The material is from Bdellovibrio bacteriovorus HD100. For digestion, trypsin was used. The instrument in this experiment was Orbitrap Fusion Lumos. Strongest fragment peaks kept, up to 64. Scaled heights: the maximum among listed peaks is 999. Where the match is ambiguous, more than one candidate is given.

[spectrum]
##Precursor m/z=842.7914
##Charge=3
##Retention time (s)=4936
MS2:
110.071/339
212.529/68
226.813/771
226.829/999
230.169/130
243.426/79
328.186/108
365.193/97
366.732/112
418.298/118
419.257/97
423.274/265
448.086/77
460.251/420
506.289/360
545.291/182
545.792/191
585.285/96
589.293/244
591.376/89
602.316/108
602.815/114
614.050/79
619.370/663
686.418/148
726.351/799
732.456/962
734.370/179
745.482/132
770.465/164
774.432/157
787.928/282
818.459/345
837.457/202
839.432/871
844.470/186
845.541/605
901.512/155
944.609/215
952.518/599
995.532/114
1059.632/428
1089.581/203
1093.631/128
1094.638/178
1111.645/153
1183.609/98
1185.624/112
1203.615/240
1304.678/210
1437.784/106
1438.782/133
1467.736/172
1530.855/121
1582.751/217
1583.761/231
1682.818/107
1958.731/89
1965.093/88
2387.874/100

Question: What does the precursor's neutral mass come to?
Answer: Taking the proton mass 1.00728 off the m/z and then multiplying by 3 gives 2525.352 Da.

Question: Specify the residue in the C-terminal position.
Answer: R = arginine.

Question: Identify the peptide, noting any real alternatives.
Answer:
1. (tmtpro)-NSILLVDYTNHLIHEGVER (99%)

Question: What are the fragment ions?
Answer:
  110.071 immonium H
  328.186 internal LVD
  365.193 internal NHL
  419.257 b1
  460.251 y4
  506.289 b2
  545.291 y9++
  545.792 y9++ M+1
  589.293 y5
  591.376 a3
  602.316 y10++
  602.815 y10++ M+1
  619.370 b3
  726.351 y6
  732.456 b4
  734.370 y12++
  787.928 b11++
  839.432 y7
  844.470 b12++
  845.541 b5
  944.609 b6
  952.518 y8
  1059.632 b7
  1089.581 y9
  1203.615 y10
  1304.678 y11
  1437.784 b10
  1438.782 b10 M+1
  1467.736 y12
  1582.751 y13
  1583.761 y13 M+1

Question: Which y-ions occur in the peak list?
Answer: y4, y5, y6, y7, y8, y9, y10, y11, y12 and y13.

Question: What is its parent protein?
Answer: NolG efflux transporter (nolG, Q6MM46), residues 927 to 945.

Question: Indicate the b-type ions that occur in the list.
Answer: b1, b2, b3, b4, b5, b6, b7, b10, b11 and b12.

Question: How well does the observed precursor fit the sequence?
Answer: The mass error is -1.5 ppm, as the calculated m/z is 842.7927.